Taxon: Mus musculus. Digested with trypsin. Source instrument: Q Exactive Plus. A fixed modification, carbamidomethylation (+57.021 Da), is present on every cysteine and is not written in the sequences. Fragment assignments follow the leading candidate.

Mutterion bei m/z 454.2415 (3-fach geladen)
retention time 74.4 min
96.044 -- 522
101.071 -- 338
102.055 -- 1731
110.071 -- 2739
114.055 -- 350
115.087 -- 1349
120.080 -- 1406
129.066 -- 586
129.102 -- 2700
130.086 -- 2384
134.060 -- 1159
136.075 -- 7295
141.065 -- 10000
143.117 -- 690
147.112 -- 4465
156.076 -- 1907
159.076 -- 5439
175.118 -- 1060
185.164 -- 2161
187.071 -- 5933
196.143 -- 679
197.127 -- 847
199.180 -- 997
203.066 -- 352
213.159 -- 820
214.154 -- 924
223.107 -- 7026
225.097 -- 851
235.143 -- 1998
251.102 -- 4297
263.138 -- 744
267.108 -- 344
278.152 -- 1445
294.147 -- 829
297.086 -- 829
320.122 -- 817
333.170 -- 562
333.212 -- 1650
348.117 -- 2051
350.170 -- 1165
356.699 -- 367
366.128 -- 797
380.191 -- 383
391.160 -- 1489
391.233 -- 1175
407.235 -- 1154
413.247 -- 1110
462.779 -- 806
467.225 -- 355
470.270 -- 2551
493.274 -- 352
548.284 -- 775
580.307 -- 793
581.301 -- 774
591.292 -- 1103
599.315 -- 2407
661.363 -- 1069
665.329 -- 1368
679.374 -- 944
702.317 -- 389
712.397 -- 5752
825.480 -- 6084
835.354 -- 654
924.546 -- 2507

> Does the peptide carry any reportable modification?
No, nothing to report.

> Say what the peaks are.
147.112	y1
333.212	y3
470.270	y4
599.315	y5
712.397	y6
356.699	y6 2+
825.480	y7
413.247	y7 2+
924.546	y8
462.779	y8 2+
187.071	b2
129.102	y1-H2O
130.086	y1-NH3
581.301	y5-H2O
159.076	a2
185.164	internal-VL-CO
203.066	internal-DS
213.159	internal-VL
223.107	internal-SY-CO
225.097	internal-HS
235.143	internal-YV-CO
251.102	internal-SY
263.138	internal-YV
267.108	internal-EH
348.117	internal-DSY-H2O
350.170	internal-SYV
366.128	internal-DSY
380.191	internal-LEH
467.225	internal-LEHS
493.274	internal-LLEH
102.055	imm(E)
110.071	imm(H)
136.075	imm(Y)

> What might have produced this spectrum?
1) ADSYVLLEHSVK	0.99